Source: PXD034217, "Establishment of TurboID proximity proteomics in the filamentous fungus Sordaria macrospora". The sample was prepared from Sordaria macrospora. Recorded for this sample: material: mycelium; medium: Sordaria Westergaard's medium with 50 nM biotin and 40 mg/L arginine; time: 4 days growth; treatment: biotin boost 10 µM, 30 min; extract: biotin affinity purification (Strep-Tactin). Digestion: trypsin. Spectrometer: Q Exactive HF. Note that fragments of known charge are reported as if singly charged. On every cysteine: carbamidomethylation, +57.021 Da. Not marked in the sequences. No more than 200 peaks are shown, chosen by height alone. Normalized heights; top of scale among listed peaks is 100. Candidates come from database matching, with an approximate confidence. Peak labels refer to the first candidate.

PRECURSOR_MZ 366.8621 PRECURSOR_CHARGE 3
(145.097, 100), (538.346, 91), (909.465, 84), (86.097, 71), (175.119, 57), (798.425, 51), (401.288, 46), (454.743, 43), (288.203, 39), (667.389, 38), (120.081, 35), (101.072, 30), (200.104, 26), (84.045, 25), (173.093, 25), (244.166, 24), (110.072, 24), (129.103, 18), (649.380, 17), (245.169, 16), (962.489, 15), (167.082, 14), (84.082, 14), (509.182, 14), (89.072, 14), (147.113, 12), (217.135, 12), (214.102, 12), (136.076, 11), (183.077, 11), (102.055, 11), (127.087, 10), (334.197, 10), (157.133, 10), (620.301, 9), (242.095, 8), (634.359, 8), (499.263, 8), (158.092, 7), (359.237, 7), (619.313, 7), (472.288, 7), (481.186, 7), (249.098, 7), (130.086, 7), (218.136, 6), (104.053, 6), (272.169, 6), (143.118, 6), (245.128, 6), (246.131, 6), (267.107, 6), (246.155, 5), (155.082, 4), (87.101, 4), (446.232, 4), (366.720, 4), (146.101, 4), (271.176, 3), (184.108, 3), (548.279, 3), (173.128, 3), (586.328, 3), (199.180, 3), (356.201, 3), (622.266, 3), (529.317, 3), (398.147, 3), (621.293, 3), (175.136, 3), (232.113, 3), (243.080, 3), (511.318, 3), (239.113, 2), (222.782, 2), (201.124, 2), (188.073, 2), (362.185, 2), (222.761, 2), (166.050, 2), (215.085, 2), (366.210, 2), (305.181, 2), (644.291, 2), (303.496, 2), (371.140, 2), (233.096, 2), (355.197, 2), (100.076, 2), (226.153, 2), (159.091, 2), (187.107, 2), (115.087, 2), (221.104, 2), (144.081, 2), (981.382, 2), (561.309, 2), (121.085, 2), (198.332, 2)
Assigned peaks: 84.045 Imm-E-H2O, 86.097 Imm-L/I, 87.101 Imm-L/I 13C, 101.072 Imm-Q, 102.055 Imm-E, 104.053 Imm-M, 110.072 Imm-H, 145.097 a2, 146.101 a2 13C, 155.082 b2-H2O, 158.092 y1-NH3, 173.093 b2, 175.119 y1, 200.104 AQ internal, 239.113 EH-CO internal, 249.098 EH-H2O internal, 267.107 EH internal, 271.176 y2-NH3, 288.203 y2, 334.197 y5^2+, 398.147 MEH internal, 401.288 y3, 454.743 y7-H2O^2+, 499.263 y8^2+, 538.346 y4, 649.380 y5-H2O, 667.389 y5, 798.425 y6, 909.465 y7-NH3
Assignment: TAQMEHILR (0.99)
Mods: none; Precursor mass error: -0.6 ppm; Protein: Biotin carboxylase (SMACR_09567, A0A8S8ZG96); Protein's organism: Sordaria macrospora; Neutral mass: 1097.564 Da; Stretches of unproven order: none